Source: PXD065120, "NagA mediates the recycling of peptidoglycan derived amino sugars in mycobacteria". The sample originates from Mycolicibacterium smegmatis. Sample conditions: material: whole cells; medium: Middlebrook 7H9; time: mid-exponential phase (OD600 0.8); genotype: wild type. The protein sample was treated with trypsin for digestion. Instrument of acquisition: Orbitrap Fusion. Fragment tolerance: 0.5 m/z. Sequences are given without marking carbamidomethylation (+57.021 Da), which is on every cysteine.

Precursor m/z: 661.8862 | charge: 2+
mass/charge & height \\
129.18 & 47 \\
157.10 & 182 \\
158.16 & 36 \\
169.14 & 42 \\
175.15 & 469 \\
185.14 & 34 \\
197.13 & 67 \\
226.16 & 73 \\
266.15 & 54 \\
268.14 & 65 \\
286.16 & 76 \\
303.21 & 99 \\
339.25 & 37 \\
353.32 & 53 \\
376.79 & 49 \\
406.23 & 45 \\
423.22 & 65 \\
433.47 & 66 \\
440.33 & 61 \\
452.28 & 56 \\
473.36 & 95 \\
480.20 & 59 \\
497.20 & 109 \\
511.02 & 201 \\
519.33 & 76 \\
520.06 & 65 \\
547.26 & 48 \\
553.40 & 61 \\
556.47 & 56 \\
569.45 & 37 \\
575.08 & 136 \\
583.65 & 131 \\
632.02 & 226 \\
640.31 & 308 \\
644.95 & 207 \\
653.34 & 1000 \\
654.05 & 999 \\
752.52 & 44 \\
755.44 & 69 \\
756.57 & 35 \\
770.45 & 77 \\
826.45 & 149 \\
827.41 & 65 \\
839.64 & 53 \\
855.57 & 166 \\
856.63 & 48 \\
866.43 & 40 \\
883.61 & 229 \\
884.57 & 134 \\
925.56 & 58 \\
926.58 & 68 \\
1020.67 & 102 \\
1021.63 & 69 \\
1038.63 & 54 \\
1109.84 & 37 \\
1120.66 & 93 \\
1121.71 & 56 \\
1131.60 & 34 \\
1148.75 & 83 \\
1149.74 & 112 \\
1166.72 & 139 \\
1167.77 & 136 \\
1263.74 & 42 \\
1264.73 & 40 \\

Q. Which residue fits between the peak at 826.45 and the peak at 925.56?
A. Difference 99.11, in line with valine (V) (residue mass 99.07).

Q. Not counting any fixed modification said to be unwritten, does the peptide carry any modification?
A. No, none.

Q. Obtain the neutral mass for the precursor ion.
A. Computed: 1321.758 Da. Method: (m/z − 1.00728) × 2.

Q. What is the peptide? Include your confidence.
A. RGALVATTLHQR, probability 0.99

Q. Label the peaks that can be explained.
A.
175.15 → y1
303.21 → y2
440.33 → y3
553.40 → y4
755.44 → y6
826.45 → y7
925.56 → y8
1038.63 → y9
1166.72 → y11
497.20 → b5
770.45 → b8
883.61 → b9
1020.67 → b10
1148.75 → b11
157.10 → y1-H2O
286.16 → y2-NH3
423.22 → y3-NH3
1149.74 → y11-NH3
197.13 → b2-NH3
268.14 → b3-NH3
480.20 → b5-NH3
752.52 → b8-H2O
1131.60 → b11-NH3
129.18 → a1
855.57 → a9
1120.66 → a11
511.02 → b10(2+) or y9-H2O(2+)
575.08 → b11(2+) or y11-H2O(2+)
653.34 → prec-H2O(2+)
756.57 → y6+i
827.41 → y7+i
884.57 → b9+i

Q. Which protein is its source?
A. Methyltransferase type 11 (MSMEI_4202, I7GD84), residues 221 to 232.

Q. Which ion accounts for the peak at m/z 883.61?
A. Peak m/z 883.61 -> b9: the first 9 residues (RGALVATTL), charge 1+.

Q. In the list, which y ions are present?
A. y1, y2, y3, y4, y6, y7, y8, y9 and y11.